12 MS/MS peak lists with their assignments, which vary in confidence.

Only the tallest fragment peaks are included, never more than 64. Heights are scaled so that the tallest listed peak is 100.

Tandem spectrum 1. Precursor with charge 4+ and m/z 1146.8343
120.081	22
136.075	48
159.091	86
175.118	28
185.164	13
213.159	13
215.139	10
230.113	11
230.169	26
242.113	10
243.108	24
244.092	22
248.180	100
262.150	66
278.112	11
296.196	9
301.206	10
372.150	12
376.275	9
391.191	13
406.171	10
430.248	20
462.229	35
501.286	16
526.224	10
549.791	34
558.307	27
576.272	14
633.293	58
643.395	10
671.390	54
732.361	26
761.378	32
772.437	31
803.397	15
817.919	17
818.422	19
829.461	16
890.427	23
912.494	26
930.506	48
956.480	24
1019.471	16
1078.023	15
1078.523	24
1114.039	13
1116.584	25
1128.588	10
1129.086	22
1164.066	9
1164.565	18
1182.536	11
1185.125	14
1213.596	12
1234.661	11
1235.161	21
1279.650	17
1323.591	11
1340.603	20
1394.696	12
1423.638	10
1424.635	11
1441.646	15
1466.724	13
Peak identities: none
Call: unidentified

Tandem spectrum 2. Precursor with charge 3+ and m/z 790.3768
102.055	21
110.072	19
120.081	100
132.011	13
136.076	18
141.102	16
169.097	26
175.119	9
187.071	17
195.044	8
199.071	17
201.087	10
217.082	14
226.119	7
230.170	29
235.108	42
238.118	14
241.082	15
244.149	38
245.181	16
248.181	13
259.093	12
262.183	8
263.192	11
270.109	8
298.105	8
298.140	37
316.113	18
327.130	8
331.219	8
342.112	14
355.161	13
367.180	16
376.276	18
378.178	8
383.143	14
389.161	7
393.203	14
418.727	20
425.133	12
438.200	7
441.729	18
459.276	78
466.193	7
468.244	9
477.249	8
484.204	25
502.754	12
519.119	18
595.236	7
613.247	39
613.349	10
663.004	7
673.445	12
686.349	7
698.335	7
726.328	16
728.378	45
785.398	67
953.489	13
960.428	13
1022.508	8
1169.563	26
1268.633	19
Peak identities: none
Call: unidentified

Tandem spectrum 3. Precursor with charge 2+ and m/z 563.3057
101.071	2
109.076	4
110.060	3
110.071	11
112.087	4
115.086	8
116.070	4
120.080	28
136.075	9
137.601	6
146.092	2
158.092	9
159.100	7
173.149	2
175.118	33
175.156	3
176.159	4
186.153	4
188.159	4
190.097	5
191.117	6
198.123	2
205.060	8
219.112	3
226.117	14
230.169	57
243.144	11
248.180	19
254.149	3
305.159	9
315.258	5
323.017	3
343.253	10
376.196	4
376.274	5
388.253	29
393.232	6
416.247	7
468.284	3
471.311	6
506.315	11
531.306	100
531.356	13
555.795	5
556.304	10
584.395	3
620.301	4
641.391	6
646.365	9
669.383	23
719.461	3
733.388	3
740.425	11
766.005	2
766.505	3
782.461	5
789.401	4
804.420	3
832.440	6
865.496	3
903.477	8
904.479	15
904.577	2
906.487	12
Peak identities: 112.087 = imm. R-NH3, 120.080 = imm. F, 158.092 = y1-NH3, 175.118 = y1, 230.169 = intact tag, 305.159 = y2-NH3, 376.196 = y3-NH3, 388.253 = a1, 416.247 = b1, 506.315 = y4, 531.306 = p-CH4SO 2+, 556.304 = b3-CH4SO, 620.301 = b3, 646.365 = y6-CH4SO, 733.388 = b4, 740.425 = b5-CH4SO, 804.420 = b5
Call: [TMT6plex]-WM[Oxidation]GIAFR
Conf.: 0.65

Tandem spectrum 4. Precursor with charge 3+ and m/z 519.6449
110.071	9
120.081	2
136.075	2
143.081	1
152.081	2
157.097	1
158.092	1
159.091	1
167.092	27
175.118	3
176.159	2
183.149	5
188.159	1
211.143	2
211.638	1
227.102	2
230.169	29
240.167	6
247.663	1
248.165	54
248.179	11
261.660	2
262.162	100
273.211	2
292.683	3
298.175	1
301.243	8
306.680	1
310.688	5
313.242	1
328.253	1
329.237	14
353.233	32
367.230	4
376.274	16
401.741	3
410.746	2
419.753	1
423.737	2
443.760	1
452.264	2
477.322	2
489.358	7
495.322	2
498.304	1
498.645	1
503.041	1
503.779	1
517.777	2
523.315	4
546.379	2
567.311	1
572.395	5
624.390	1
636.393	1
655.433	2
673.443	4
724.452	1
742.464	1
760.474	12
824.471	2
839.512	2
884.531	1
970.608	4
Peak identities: none
Call: unknown

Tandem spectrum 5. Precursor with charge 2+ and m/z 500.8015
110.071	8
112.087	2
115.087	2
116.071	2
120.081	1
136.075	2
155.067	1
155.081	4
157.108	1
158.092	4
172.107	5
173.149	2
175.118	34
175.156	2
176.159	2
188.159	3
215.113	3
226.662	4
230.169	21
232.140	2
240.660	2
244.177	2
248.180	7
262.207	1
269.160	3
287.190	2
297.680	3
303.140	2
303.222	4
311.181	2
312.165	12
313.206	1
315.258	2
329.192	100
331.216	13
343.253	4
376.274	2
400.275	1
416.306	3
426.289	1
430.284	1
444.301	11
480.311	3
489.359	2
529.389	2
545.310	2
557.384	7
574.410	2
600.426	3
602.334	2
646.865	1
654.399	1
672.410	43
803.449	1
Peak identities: 112.087 = imm. R-NH3, 155.081 = int PG, 157.108 = y1-H2O, 158.092 = y1-NH3, 175.118 = y1, 215.113 = y2-NH3, 230.169 = intact tag, 232.140 = y2, 303.222 = a1, 311.181 = y3-H2O, 312.165 = y3-NH3, 329.192 = y3, 331.216 = b1, 416.306 = a2, 426.289 = b2-H2O, 444.301 = b2, 529.389 = a3, 557.384 = b3, 654.399 = b4-H2O, 672.410 = b4
Call: [TMT6plex]-TLLDPGR
Conf.: 0.85
Mods: a TMT 6/10/11-plex tag on the N-terminus | Cleavages seen: 6 of 6 | Residues whose order the peaks leave open: none

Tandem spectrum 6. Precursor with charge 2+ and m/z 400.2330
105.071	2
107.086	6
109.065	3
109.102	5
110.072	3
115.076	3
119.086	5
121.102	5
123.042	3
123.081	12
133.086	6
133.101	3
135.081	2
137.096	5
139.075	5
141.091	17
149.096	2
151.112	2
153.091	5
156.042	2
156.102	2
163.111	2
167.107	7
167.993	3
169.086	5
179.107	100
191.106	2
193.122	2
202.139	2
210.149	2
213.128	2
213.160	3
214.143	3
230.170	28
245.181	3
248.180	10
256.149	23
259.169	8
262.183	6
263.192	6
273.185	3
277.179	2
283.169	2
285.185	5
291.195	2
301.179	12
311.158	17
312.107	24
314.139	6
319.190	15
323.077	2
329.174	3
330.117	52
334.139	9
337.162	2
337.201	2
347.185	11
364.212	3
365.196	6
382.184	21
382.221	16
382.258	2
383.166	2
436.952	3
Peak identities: none
Call: no confident match

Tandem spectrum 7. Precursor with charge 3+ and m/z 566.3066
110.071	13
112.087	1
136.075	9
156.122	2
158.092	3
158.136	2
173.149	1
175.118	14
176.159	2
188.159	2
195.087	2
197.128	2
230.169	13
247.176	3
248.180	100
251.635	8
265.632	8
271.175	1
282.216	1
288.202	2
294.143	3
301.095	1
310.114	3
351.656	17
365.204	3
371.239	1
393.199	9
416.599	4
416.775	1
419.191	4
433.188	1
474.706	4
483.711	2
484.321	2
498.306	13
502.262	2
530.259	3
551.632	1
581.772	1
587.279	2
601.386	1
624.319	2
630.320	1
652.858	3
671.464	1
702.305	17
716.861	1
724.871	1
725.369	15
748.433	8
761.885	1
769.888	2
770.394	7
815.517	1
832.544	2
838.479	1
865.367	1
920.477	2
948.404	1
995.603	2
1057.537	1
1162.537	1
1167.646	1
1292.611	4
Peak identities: none
Call: not identified

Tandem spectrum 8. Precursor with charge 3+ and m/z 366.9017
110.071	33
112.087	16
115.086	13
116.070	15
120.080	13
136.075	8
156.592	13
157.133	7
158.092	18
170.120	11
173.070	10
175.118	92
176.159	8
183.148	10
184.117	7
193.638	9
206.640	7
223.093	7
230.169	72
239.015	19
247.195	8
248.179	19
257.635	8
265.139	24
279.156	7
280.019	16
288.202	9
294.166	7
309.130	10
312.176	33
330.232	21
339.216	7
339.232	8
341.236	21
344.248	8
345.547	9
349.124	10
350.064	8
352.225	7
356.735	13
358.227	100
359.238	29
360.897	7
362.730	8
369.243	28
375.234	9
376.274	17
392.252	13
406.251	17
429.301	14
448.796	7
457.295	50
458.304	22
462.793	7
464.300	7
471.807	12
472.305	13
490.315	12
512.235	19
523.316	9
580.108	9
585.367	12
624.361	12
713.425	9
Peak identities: 112.087 = imm. R-NH3, 158.092 = y1-NH3, 175.118 = y1, 193.638 = b1 2+, 230.169 = intact tag, 288.202 = y2, 360.897 = p-H2O 3+, 375.234 = y3, 406.251 = b5 2+, 462.793 = b6 2+, 713.425 = y6
Call: [TMT6plex]-RPLQSIR
Conf.: 0.20
Competing matches: [TMT6plex]-RQLPVTR (confidence 0.15)

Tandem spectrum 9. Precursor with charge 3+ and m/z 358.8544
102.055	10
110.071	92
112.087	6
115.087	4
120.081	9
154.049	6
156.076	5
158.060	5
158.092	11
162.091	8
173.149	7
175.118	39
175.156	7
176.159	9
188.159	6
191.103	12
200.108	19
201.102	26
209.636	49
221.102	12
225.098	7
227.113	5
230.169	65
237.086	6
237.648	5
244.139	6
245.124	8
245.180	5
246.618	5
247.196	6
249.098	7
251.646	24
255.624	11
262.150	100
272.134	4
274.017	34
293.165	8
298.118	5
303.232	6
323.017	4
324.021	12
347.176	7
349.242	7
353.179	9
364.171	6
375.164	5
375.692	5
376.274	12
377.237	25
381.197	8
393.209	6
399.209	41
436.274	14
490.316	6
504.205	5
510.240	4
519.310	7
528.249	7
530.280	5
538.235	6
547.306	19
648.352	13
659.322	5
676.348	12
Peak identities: none
Call: unassigned

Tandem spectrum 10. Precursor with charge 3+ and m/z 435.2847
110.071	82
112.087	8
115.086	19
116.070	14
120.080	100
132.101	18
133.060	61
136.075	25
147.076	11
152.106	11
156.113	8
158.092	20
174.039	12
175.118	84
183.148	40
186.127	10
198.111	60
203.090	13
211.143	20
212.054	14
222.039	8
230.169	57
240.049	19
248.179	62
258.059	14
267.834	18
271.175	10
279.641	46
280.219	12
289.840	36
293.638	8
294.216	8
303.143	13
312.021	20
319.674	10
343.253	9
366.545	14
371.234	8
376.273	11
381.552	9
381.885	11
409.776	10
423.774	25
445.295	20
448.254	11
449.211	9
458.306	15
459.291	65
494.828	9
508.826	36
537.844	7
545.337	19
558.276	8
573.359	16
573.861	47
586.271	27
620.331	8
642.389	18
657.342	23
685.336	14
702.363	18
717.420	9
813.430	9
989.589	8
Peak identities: 112.087 = imm. R-NH3, 158.092 = y1-NH3, 175.118 = y1, 230.169 = intact tag, 271.175 = y2-NH3, 294.216 = b1 2+, 423.774 = b4 2+, 458.306 = y4, 459.291 = b5 2+, 508.826 = b6 2+, 717.420 = y7
Call: [TMT6plex]-K[TMT6plex]ASTAVIR
Conf.: 0.75

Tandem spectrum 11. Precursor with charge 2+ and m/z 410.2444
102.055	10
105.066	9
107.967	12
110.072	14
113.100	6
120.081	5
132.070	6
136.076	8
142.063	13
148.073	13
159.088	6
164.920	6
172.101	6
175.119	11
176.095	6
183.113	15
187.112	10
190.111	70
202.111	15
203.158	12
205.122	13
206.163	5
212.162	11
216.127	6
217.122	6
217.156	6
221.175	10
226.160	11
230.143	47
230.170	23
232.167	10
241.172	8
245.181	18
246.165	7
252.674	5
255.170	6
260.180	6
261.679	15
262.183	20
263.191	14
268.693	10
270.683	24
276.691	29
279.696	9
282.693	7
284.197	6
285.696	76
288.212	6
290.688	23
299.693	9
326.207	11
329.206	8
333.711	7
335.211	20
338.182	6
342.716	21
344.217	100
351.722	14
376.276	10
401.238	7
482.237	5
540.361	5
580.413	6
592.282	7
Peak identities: none
Call: none found

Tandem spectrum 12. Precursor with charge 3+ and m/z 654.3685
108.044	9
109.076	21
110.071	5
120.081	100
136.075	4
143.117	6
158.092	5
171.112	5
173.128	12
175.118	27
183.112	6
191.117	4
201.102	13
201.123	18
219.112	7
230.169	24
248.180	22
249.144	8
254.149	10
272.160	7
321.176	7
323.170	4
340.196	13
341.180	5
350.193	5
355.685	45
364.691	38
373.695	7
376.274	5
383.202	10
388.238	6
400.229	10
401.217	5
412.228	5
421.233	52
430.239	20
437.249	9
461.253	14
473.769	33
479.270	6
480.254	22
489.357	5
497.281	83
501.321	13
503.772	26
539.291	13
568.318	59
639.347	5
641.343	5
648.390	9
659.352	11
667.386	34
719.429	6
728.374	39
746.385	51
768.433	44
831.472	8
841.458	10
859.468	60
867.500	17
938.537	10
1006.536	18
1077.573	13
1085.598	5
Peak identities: none
Call: unknown

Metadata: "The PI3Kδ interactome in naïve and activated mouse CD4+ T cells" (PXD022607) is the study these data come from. In terms of species, the sample is from Mus musculus. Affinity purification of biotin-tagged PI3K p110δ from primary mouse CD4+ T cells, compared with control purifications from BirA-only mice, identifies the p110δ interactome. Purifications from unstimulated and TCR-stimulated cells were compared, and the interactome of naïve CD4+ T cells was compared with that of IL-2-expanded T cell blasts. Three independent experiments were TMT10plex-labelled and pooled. enzyme=trypsin. For these measurements the instrument was Q Exactive Plus and fragmentation was done by HCD.